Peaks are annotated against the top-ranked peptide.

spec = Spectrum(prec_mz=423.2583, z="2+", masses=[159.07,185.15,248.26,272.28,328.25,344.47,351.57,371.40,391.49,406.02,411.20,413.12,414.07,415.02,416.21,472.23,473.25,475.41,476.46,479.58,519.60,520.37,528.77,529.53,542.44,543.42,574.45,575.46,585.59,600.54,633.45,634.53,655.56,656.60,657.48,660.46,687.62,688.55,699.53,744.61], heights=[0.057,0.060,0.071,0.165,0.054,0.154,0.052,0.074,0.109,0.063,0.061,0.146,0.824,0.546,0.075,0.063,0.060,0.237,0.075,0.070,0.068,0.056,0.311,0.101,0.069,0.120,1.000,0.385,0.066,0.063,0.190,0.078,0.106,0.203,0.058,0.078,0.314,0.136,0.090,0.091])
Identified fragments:
  248.26 y2 +TK
  475.41 y4 +QV
  574.45 y5 +V
  687.62 y6 +I
  344.47 y6²⁺
  744.61 y7 +G
  159.07 b2 +TG
  272.28 b3 +I
  371.40 b4 +V
  699.53 b7 +QVT
  414.07 parent-H2O²⁺
  476.46 y4 iso1
  575.46 y5 iso1
  688.55 y6 iso1
Rank 1: TGIVQVTK
Assignment confidence: almost certain
PTMs: none | Formula: C37H68N10O12 | Calculated mass: 844.5018 Da | Precursor error: +0.3 ppm | Explained intensity: 56% | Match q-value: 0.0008 | Order not shown by the fragments: Q5-V6

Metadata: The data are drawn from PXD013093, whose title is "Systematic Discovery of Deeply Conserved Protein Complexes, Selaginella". Taxon: Selaginella moellendorffii. Conditions of this sample: run type: fraction series; material: green tissue; extract: native protein extract, size exclusion chromatography; fraction: SEC fraction 04. The protease here was trypsin. Run on Orbitrap Fusion Lumos. MS2 resolution: low (0.5 m/z tolerance).